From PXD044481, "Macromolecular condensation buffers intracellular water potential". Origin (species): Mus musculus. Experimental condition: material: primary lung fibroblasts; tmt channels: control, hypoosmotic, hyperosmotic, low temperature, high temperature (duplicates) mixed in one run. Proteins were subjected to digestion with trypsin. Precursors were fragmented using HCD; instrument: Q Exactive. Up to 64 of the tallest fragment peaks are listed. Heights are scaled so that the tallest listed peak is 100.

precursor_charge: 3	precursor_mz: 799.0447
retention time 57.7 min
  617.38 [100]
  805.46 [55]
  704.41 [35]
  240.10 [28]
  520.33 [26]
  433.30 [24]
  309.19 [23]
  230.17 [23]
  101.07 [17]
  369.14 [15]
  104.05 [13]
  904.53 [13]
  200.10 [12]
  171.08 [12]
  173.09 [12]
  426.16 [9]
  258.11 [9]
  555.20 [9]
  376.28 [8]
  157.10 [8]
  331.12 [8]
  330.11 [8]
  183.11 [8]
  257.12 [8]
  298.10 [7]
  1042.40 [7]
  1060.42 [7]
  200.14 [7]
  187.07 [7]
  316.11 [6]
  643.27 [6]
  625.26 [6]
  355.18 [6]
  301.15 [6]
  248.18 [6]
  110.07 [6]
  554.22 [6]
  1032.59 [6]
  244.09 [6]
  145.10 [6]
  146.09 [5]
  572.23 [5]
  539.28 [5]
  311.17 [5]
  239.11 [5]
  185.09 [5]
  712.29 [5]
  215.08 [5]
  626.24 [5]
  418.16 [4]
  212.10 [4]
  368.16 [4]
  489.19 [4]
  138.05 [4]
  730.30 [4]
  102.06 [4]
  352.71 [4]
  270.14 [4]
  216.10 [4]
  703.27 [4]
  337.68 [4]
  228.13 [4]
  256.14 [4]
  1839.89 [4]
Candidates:
  QQEGEASSQDMTAQVTSPSGK(+229.16) (confident)
Mods: a TMT 6/10/11-plex tag on K21
Mass error: -2.1 ppm
Cleavages seen: 13 of 20
Protein match: Filamin-C (Flnc, Q8VHX6)
Taxon: Mus musculus
Order not shown by the fragments: E3-E5, S8-D10, M11-A13
Peak annotations:
617.38 → y4+
805.46 → y6+
704.41 → y5+
240.10 → b2-NH3+
520.33 → y3+
433.30 → y2+
309.19 → y4++
230.17 → cleaved tag
101.07 → a1+
369.14 → b3-NH3+
104.05 → immonium M
904.53 → y7+
200.10 → internal AQ
173.09 → internal TA
426.16 → b4-NH3+
258.11 → internal QE
555.20 → b5-NH3+
376.28 → y1+
157.10 → internal SP-CO
331.12 → internal SQD
257.12 → b2+
298.10 → internal EGE-H2O
1042.40 → b10-H2O+
1060.42 → b10+
200.14 → internal QV-CO
187.07 → internal EG
316.11 → internal EGE
643.27 → b6+
625.26 → b6-H2O+
301.15 → internal TAQ
554.22 → b5-H2O+
1032.59 → y8+
244.09 → internal QD
145.10 → internal TA-CO
572.23 → b5+
239.11 → b2-H2O+
185.09 → internal SP
712.29 → b7-H2O+
626.24 → b6-NH3+
418.16 → internal SSQD
368.16 → b3-H2O+
730.30 → b7+
102.06 → immonium E
352.71 → y5++
216.10 → internal SQ
228.13 → internal QV